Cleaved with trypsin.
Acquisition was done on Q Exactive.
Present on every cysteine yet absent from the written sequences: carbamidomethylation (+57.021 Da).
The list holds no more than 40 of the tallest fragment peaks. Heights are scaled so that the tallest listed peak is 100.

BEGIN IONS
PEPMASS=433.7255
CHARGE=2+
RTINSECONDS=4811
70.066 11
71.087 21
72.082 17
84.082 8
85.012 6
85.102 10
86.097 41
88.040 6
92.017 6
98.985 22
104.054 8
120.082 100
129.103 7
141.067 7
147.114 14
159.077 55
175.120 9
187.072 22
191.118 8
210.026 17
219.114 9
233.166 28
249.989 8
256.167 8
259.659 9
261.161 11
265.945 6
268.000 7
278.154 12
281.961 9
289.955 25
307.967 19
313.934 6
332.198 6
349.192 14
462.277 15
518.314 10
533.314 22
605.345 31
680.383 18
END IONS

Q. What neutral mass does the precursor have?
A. (m/z − 1.00728) × 2 = 865.436 Da.

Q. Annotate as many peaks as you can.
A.
Imm-F	120.082
a2	159.077
Imm-L/I	86.097
y5	533.314
b2	187.072
y6	680.383
y4	462.277
y1	147.114
y3	349.192
y2	278.154
int AF	219.114
int AF-CO	191.118
int ALA	256.167
Imm-K-NH3	84.082
Imm-M	104.054
y1-H2O	129.103
a1	88.040
int FAL	332.198

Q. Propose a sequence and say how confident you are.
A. {"DAFALAMK": "high"}

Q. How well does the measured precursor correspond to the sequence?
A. The calculated value is m/z 433.7257, and the resulting error is -0.4 ppm.

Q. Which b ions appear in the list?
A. b2.

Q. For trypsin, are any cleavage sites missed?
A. Zero.

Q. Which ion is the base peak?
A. The ion Imm-F accounts for m/z 120.082: the immonium ion of phenylalanine.